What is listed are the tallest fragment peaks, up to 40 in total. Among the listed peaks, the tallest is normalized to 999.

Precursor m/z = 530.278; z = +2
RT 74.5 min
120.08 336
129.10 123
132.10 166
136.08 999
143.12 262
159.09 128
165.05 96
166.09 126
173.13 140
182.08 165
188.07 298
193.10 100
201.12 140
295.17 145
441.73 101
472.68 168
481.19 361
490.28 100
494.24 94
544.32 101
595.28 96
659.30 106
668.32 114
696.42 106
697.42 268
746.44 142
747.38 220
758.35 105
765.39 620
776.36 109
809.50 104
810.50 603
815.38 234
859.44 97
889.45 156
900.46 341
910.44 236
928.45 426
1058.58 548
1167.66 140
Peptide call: GLIDHQTYL
Estimated confidence: almost certain, 99%
Other contenders: none found
PTMs: none
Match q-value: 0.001
Neutral mass: 1058.541 Da
Order taken from the database: G1-L2, D4-T7
Matched peaks:
132.10: y1
136.08: immonium Y
143.12: a2
295.17: y2
494.24: internal IDHQ
747.38: b7-18
758.35: y6-18
765.39: b7
776.36: y6
889.45: y7
900.46: a8
910.44: b8-18
928.45: b8

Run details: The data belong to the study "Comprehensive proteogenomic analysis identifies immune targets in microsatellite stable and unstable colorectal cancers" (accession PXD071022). Origin (species): Homo sapiens. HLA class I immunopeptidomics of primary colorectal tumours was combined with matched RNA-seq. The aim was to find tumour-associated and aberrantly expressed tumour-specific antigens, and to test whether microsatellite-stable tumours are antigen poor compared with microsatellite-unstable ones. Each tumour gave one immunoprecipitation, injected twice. Prep note: protease digestion skipped. Mass spectrometer used: Orbitrap Ascend.